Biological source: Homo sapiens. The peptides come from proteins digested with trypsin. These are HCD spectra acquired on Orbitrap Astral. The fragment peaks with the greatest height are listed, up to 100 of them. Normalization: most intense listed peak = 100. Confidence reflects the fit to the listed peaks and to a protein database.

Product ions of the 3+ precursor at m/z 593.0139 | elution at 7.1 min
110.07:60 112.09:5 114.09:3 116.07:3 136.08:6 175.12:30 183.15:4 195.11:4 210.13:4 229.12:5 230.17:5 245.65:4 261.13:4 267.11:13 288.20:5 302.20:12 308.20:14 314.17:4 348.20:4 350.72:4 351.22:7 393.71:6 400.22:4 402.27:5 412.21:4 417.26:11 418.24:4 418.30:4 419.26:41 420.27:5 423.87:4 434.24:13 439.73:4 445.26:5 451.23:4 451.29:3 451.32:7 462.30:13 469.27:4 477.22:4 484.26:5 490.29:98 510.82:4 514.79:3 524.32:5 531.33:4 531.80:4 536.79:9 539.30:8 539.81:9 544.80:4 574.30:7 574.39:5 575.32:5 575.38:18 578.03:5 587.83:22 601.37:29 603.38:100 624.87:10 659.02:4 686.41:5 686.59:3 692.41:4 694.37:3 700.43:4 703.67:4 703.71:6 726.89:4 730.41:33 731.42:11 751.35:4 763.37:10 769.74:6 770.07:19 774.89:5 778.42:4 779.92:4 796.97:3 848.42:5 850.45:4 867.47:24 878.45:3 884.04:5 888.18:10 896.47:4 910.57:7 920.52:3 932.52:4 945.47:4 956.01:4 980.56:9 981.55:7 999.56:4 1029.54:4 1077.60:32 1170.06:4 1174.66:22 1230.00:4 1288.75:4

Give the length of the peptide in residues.
Residues: 13.

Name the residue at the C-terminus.
The residue is arginine (R).

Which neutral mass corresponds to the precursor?
Neutral mass: 1776.020 Da; formula: (m/z − 1.00728) × 3.

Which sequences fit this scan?
(tmtpro)-NALPPLHEALLER (prob. 99%)

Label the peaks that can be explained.
110.07  immonium H
112.09  immonium R-NH3
175.12  y1
195.11  internal PP
267.11  internal HE
308.20  internal LPP
314.17  internal EAL
348.20  internal PLH
400.22  y3-NH3
419.26  b1
434.24  y7++
445.26  internal PPLH
451.23  internal LHEA
462.30  a2
490.29  b2
524.32  b7++
539.30  y9++
574.30  internal PPLHE
575.38  a3
587.83  y10++
601.37  y5
603.38  b3
700.43  b4
730.41  y6
850.45  y7-NH3
867.47  y7
910.57  b6
1077.60  y9
1174.66  y10

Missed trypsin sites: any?
There are none.

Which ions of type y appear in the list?
y1, y5, y6, y7, y9 and y10.